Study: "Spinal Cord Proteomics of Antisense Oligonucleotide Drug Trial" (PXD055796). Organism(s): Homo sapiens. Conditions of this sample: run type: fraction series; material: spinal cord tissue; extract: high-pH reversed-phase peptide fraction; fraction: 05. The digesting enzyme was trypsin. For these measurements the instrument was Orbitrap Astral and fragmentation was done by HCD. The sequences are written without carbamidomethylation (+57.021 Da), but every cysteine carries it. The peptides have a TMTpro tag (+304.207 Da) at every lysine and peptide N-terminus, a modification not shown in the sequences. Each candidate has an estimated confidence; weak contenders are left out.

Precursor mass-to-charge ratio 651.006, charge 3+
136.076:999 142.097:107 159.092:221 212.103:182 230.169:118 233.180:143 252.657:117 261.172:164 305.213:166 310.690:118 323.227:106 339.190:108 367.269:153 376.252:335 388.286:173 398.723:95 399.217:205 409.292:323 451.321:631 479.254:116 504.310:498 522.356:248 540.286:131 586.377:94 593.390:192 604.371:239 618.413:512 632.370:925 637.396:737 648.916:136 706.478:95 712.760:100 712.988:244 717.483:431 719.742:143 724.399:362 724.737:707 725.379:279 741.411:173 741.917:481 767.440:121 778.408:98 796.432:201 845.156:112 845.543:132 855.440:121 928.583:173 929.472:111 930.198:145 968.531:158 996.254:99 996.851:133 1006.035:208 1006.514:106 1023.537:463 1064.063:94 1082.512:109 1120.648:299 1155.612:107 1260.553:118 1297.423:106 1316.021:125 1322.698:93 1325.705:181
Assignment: AQQYLDMCWK [0.99]
Elemental formula: C75[13C]14H137N17[15N]4O23S2; Matched intensity: 38%; Organism: Homo sapiens; Measured neutral mass: 1949.996 Da; Stretches of unproven order: Y4-D6
Ion assignments: 451.321 (y1), 637.396 (y2), 399.217 (y3++), 376.252 (b1), 504.310 (b2), 632.370 (b3), 1023.537 (b6), 310.690 (y2-NH3++), 778.408 (b4-NH3), 1006.514 (b6-NH3), 604.371 (a3), 136.076 (imm. Y), 159.092 (imm. W), 305.213 (whole tag)